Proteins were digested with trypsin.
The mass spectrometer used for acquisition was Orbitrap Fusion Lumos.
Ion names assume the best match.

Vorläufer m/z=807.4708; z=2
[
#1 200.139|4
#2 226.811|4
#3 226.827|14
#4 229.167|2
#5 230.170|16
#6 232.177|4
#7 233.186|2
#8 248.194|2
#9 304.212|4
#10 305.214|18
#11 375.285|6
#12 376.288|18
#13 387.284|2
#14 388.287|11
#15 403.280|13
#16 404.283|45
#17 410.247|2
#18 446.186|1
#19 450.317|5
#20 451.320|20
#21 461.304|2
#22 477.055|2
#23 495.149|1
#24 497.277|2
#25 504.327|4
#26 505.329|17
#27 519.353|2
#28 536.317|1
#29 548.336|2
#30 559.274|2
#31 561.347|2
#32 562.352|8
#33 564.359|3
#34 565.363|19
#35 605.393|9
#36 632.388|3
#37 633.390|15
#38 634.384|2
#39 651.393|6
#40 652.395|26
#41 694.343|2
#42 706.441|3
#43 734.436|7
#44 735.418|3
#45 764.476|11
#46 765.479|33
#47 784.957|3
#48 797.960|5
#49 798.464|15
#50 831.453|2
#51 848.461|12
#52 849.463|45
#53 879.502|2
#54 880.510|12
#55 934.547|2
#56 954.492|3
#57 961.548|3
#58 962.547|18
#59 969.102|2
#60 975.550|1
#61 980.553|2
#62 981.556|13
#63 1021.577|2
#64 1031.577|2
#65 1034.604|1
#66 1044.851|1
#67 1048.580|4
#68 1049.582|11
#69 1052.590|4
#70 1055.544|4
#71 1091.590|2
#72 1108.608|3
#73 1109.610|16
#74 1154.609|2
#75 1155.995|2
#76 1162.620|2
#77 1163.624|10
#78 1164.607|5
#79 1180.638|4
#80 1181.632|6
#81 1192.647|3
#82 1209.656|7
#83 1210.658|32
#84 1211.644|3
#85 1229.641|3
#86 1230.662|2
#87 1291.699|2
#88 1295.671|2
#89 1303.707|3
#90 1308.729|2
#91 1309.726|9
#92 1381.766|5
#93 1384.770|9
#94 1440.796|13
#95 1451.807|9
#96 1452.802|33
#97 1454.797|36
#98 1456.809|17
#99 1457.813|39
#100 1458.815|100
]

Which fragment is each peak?
451.320 (y1), 565.363 (y2), 652.395 (y3), 765.479 (y4), 880.510 (y5), 981.556 (y6), 1052.590 (y7), 1109.610 (y8), 1210.658 (y9), 404.283 (b1), 505.329 (b2), 562.352 (b3), 633.390 (b4), 734.436 (b5), 849.463 (b6), 962.547 (b7), 1049.582 (b8), 1163.624 (b9), 548.336 (y2-NH3), 634.384 (y3-H2O), 1192.647 (y9-H2O), 831.453 (b6-H2O), 1031.577 (b8-H2O), 376.288 (a1), 605.393 (a4), 706.441 (a5), 934.547 (a7), 798.464 (precursor-H2O^2), 305.214 (tag ion)

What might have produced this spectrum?
(tmtpro)-VTGATDLSNK(tmtpro)
Confidence in the match: very high, 99%

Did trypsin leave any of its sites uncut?
It has none.

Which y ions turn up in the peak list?
y1, y2, y3, y4, y5, y6, y7, y8 and y9.

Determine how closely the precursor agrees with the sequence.
The theoretical value, m/z 807.4713, yields a relative error of -0.7 ppm.

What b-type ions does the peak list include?
b1, b2, b3, b4, b5, b6, b7, b8 and b9.